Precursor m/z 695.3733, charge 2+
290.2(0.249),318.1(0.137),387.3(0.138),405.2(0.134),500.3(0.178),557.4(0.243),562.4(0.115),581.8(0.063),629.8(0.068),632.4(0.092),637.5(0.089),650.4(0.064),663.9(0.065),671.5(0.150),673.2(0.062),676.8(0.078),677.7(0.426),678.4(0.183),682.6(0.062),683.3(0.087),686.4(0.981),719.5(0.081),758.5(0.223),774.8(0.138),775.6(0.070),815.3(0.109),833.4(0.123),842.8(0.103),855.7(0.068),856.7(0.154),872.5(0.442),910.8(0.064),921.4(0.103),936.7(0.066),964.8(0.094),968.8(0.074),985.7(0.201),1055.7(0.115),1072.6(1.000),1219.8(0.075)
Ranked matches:
#1 (cam)-IFSLNSNPELAK (strong, 85%)
#2 none of these (very weak, 15%)
Chemical formula: C62H100N16O20 | Precursor mass error: +1.5 ppm | Intensity explained: 64% | Backbone bonds with an ion: 7 of 11 | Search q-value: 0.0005 | Protein's organism: Bacillus subtilis | Observed mass: 1388.732 Da | Stretches of unproven order: P8-K12
Annotated peaks: 1072.6: y10 | 686.4: prec-H2O++ | 872.5: y8 | 290.2: a2 | 557.4: y5 | 758.5: y7 | 985.7: y9 | 500.3: b4-H2O | 671.5: y6 | 387.3: b3-H2O | 405.2: b3 | 833.4: b7 | 1055.7: y10-NH3 | 632.4: b5 | 719.5: b6 | 1219.8: y11

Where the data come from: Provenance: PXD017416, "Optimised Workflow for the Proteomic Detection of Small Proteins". Sample organism: Bacillus subtilis subsp. subtilis str. 168. The sample: strain: 168 trp+; material: cells; extract: trypsin digest; method: LTQ Orbitrap Elite, CID. The digestion used trypsin. Fragmentation: CID. Fragments were measured at unit resolution, so match them within 0.5 m/z.